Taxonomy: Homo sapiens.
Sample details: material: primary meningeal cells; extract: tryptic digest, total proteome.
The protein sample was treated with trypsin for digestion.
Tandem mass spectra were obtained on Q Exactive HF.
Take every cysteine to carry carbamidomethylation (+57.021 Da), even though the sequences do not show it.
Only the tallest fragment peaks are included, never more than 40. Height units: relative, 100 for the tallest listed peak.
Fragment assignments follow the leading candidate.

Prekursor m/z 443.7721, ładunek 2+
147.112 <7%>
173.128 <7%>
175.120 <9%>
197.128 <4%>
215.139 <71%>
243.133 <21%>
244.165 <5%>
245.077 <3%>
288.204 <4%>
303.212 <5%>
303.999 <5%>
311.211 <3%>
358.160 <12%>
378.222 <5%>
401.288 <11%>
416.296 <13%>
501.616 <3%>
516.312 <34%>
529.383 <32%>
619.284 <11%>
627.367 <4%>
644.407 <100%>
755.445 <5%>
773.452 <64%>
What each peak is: [(147.11, "y1"), (215.14, "a2"), (243.13, "b2"), (245.08, "internal ED"), (303.21, "y2"), (358.16, "b3"), (378.22, "y6-H2O++"), (416.30, "y3"), (529.38, "y4"), (644.41, "y5"), (755.45, "y6-H2O"), (773.45, "y6")]
Best candidate: LEDLLRK
Match probability: 60%
Next best: LEDIIRK (confidence 20%); IEDLLRK (confidence 20%)
Mass alone cannot separate the I and L versions.